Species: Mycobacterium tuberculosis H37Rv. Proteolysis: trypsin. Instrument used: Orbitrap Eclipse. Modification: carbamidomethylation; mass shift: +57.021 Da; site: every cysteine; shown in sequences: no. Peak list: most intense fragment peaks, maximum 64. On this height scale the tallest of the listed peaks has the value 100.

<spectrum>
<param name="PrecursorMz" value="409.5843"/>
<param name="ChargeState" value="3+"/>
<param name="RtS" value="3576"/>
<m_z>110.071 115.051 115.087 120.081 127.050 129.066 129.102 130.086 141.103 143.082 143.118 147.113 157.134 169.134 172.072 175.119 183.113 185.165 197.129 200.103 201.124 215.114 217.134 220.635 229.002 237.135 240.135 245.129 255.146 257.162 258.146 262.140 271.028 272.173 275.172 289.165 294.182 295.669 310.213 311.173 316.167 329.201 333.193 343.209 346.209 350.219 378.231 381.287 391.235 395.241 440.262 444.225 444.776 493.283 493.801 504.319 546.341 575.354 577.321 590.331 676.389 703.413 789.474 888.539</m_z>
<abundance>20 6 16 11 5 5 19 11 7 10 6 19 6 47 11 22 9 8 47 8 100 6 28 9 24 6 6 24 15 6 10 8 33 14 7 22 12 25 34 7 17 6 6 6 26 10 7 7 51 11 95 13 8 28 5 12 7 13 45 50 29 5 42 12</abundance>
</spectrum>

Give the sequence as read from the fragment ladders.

The precursor m/z of 409.5843 at charge 3+ translates to a neutral mass of 1225.731 Da.

Reading the y ions from the C-terminus, with water plus a proton (19.018) as the start:
y1 175.119: +156.101 = R
y2 272.173: +97.054 = P
y3 343.209: +71.036 = A
y4 440.262: +97.053 = P
y5 577.321: +137.059 = H
y6 676.389: +99.068 = V
y7 789.474: +113.085 = L/I
y8 888.539: +99.065 = V
MH+ exceeds the last y ion by 338.20, corresponding to unidentified residues

The steps fix [gap 338.20]VLVHPAPR, where a mass stands for residues that they leave open. L = Leu or Ile.

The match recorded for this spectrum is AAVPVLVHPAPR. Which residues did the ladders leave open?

AAVP weighs 338.195, for the gap of 338.20.
Its calculated mass is 1225.730 Da, and the precursor gives 1225.731.

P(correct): 98%
Explained peaks: 110.07 is imm. H, 115.09 is a(2), 143.08 is b(2), 175.12 is y(1), 220.64 is y(4)^2, 255.15 is y(2)-NH3, 272.17 is y(2), 289.17 is y(5)^2, 310.21 is internal PVL, 329.20 is y(9)^3, 343.21 is y(3), 350.22 is internal LVH, 395.24 is y(7)^2, 440.26 is y(4), 444.78 is y(8)^2, 546.34 is internal PVLVH, 577.32 is y(5), 676.39 is y(6), 789.47 is y(7), 888.54 is y(8)
Likely co-fragmented peptide: GGGAALPFK (2+), giving 115.05 is b(2), 147.11 is y(1), 172.07 is b(3), 294.18 is y(2), 391.24 is y(3), 504.32 is y(4), 575.35 is y(5), 703.41 is y(7)